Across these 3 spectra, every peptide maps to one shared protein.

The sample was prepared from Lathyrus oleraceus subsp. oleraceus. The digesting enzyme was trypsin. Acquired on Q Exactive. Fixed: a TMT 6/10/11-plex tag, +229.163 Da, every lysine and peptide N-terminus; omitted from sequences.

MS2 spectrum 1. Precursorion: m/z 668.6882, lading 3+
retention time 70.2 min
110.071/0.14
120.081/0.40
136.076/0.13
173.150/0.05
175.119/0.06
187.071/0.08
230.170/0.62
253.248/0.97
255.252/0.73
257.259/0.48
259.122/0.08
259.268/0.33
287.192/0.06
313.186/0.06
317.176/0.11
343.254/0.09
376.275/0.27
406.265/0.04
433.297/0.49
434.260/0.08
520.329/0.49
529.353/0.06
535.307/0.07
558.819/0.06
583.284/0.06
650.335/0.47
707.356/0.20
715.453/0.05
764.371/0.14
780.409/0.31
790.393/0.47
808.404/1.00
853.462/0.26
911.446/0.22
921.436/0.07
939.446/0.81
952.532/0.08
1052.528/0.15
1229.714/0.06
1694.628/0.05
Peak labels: {"376.275": "y1", "433.297": "y2", "520.329": "y3", "853.462": "y6", "952.532": "y7", "287.192": "b1", "434.260": "b2", "535.307": "b3", "650.335": "b4", "707.356": "b5", "808.404": "b6", "939.446": "b7", "1052.528": "b8", "790.393": "b6-H2O", "921.436": "b7-H2O", "406.265": "a2", "780.409": "a6", "911.446": "a7", "187.071": "int GE", "120.081": "imm. F", "230.170": "intact tag"}
Putative peptide: GFTDGTMIVGEFSGK (firm)

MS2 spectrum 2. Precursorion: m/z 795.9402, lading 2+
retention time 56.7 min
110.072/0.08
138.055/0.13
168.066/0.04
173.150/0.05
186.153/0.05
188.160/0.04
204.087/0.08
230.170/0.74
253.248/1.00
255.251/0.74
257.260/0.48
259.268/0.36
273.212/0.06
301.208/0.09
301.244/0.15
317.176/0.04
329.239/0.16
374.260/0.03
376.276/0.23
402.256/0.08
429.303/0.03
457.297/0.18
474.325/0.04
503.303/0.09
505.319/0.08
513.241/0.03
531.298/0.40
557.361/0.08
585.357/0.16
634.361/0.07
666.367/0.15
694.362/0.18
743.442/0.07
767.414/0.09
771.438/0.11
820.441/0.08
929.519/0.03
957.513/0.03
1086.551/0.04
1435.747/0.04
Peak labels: {"376.276": "y1", "505.319": "y2", "634.361": "y3", "820.441": "y4", "329.239": "b1", "457.297": "b2", "585.357": "b3", "771.438": "b4", "957.513": "b5", "1086.551": "b6", "301.244": "a1", "429.303": "a2", "557.361": "a3", "743.442": "a4", "929.519": "a5", "230.170": "intact tag"}
Putative peptide: VQQWWEEK (firm)

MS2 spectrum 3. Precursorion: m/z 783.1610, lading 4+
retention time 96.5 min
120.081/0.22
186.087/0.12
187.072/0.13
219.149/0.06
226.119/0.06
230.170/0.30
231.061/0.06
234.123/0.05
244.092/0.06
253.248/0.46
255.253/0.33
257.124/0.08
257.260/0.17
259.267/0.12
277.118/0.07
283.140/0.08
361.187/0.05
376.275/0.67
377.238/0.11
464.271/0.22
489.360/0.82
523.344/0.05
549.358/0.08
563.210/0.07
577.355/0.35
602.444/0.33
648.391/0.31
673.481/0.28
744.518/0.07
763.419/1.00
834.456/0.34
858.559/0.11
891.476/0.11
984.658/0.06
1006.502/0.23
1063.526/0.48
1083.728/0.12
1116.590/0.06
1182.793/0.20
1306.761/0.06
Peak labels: {"376.275": "y1", "489.360": "y2", "602.444": "y3", "673.481": "y4", "744.518": "y5", "858.559": "y6", "1306.761": "y10", "377.238": "b1", "464.271": "b2", "577.355": "b3", "648.391": "b4", "763.419": "b5", "834.456": "b6", "891.476": "b7", "1006.502": "b8", "1063.526": "b9", "549.358": "a3", "186.087": "int AN", "187.072": "int AD", "231.061": "int DD", "244.092": "int DAG", "257.124": "int ANA", "277.118": "int FE", "361.187": "int NFV", "120.081": "imm. F", "230.170": "intact tag"}
Putative peptide: FSLADAGDGVDDANFVFETANAAILK (firm)

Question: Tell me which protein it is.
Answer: leucine--tRNA ligase (KIW84_054755, A0A9D5AIW8, Pisum sativum).

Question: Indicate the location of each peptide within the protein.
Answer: VQQWWEEK (52-59), GFTDGTMIVGEFSGK (506-520), FSLADAGDGVDDANFVFETANAAILK (772-797).

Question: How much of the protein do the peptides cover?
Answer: 49 of 1121 residues (4%).